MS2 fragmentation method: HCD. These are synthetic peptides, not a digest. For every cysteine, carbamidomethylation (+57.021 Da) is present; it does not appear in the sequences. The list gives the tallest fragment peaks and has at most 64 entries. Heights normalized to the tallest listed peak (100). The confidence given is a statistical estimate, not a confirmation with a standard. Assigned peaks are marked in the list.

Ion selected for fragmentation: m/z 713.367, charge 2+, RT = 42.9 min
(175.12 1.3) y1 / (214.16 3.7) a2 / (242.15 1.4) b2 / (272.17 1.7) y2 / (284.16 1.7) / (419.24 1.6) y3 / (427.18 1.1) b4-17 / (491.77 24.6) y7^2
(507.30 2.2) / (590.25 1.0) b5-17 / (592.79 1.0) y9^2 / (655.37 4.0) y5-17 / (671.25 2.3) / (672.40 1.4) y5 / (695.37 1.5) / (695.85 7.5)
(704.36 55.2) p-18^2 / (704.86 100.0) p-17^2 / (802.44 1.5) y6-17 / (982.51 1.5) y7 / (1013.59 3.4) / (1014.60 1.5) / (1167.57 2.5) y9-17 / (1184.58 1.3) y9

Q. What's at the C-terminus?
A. Arginine (R).

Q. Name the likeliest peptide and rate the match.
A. QISDYFPRFPR, 0.99

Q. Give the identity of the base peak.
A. You are looking at p-17^2 at m/z 704.86, which corresponds to the whole peptide after loss of ammonia.

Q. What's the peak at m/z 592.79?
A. The peak at m/z 592.79 is the ion y9^2, which here means the last 9 residues (SDYFPRFPR), charge 2+.

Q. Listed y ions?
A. y1, y2, y3, y5, y7 and y9.